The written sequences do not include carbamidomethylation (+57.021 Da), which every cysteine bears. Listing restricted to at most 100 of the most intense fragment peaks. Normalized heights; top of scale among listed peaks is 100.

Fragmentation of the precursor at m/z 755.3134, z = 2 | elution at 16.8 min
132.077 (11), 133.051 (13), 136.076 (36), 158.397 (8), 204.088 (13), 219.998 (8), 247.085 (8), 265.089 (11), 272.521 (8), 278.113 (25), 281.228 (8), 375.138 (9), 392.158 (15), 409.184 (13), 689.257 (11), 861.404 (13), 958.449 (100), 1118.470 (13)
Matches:
#1 YNNCPGSAESGPEK [0.90]
Modifications: only the fixed ones
Molecular formula: C61H92N18O25S
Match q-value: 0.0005
Species: Aspergillus oryzae
Precursor neutral mass: 1508.612 Da
Cleavage: one end was not made by the enzyme
Ions assigned: y10 at 958.449; imm(Y) at 136.076; b2 at 278.113; b3 at 392.158; y11 at 1118.470; y9 at 861.404

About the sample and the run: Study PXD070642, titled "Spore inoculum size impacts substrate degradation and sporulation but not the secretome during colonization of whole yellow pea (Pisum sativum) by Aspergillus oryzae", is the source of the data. The study's record names Lathyrus oleraceus and Aspergillus oryzae RIB40. Aqueous extracts of colonized peas; SDC lysis, TCEP/CAA reduction-alkylation, Lys-C/trypsin digestion, C18 cleanup; nanoLC C18 85 min gradient, Orbitrap Exploris 480 DDA HCD, technical triplicates. Proteolytic enzyme: trypsin. Instrument: Orbitrap Exploris 480.